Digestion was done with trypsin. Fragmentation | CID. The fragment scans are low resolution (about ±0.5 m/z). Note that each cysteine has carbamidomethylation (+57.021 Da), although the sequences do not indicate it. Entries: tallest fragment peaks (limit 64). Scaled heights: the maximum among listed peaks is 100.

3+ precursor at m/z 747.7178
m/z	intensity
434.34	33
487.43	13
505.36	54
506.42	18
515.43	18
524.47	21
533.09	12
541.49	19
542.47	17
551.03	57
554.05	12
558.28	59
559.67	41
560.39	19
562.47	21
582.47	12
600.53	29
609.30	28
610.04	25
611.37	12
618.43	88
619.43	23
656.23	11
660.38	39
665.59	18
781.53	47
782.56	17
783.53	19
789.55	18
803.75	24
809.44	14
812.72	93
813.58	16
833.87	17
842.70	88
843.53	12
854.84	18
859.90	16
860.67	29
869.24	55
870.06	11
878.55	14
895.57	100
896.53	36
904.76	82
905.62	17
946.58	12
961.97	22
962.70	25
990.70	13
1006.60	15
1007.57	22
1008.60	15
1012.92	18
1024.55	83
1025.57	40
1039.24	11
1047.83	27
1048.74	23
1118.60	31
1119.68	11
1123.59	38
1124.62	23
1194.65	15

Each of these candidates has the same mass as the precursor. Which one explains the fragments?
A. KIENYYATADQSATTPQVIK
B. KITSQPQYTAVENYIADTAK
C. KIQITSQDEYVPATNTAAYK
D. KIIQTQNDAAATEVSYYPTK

Answer: B, KITSQPQYTAVENYIADTAK.

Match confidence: very strong, 99%
Fragment annotation:
434.34  y4
505.36  y5
506.42  y5 13C
524.47  b9++
551.03  b10-H2O++
558.28  b5
559.67  b10++
562.47  y10++
618.43  y6
619.43  y6 13C
781.53  y7
782.56  y7 13C
783.53  b7
812.72  b14++
842.70  y15++
869.24  b15++
878.55  y8-NH3
895.57  y8
896.53  y8 13C
904.76  b16++
946.58  b8
961.97  b17++
1006.60  y9-H2O
1007.57  y9-NH3
1008.60  y9-NH3 13C
1012.92  b18++
1024.55  y9
1025.57  y9 13C
1039.24  b19-H2O++
1118.60  b10
1119.68  b10 13C
1123.59  y10
1124.62  y10 13C
1194.65  y11